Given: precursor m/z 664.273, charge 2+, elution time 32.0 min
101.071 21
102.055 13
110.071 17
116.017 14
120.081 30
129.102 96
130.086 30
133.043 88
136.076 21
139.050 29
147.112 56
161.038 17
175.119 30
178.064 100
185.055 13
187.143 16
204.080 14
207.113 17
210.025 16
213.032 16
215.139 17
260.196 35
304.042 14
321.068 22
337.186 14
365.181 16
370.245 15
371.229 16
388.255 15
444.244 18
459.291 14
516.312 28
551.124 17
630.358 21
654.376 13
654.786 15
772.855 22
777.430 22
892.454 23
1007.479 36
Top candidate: C[Carbamidomethyl]C[Carbamidomethyl]DDFNGAQLK
Confidence: 99%
Mods: carbamidomethylation on C1 and carbamidomethylation on C2
Explained intensity: 56%
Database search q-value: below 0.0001
Species: Phaeocystis antarctica
Precursor neutral mass: 1326.531 Da
Ions assigned:
129.102	y1-18
133.043	a1
147.112	y1
1007.479	y9
260.196	y2
120.081	imm. F
130.086	y1-17
516.312	y5
892.454	y8
321.068	b2
777.430	y7
630.358	y6
101.071	imm. Q
551.124	b4
371.229	y3-17
388.255	y3
370.245	y3-18
459.291	y4

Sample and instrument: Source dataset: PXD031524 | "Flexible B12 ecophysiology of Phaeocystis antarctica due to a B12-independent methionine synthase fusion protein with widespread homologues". Biological source: Phaeocystis antarctica. Digestion enzyme: trypsin. Instrument for these spectra: Q Exactive.